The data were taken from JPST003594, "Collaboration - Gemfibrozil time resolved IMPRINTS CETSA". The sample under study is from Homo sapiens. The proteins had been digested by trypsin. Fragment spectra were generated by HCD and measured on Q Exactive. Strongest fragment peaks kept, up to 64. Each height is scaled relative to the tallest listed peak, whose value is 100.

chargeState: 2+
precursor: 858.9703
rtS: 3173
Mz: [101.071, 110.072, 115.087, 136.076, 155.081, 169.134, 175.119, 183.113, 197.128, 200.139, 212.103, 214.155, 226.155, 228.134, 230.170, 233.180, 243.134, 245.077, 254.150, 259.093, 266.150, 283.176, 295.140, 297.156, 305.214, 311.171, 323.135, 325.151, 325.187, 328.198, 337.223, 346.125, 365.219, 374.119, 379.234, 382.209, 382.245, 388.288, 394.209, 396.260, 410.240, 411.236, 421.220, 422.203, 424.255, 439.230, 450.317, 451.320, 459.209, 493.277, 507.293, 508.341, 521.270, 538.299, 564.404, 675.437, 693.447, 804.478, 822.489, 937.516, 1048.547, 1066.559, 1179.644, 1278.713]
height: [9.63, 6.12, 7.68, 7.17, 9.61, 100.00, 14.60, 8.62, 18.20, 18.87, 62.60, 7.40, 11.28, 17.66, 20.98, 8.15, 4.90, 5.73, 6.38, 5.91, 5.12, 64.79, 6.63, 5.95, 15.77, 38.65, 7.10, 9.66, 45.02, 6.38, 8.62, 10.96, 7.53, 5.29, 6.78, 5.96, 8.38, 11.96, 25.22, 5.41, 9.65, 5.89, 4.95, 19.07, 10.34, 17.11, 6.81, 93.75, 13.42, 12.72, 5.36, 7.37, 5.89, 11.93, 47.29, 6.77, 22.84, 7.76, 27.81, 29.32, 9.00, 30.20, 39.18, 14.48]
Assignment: GGPVQVLEDEELK[TMTpro]
Conf.: secure, 99%
Modifications: a TMTpro tag on K13
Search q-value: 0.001
From protein: Methanethiol oxidase (SELENBP1, Q13228)
Residues: 358-370
Organism: Homo sapiens
Measured neutral mass: 1715.926 Da
Residues the ladder does not order: G1-P3
Fragment annotation: 101.071 is Q immonium | 155.081 is internal GP | 169.134 is internal PV-CO | 197.128 is internal PV | 200.139 is internal VQ-CO | 212.103 is b3 | 228.134 is internal VQ | 243.134 is internal LE | 245.077 is internal ED | 254.150 is internal GPV | 259.093 is internal EE | 283.176 is a4 | 305.214 is tag ion | 311.171 is b4 | 325.187 is internal PVQ | 374.119 is internal EDE | 382.209 is internal GPVQ | 411.236 is a5 | 421.220 is b5-H2O | 422.203 is b5-NH3 | 424.255 is internal PVQV | 439.230 is b5 | 451.320 is y1 | 521.270 is b6-NH3 | 538.299 is b6 | 564.404 is y2 | 675.437 is y3-H2O | 693.447 is y3 | 804.478 is y4-H2O | 822.489 is y4 | 937.516 is y5 | 1048.547 is y6-H2O | 1066.559 is y6 | 1179.644 is y7 | 1278.713 is y8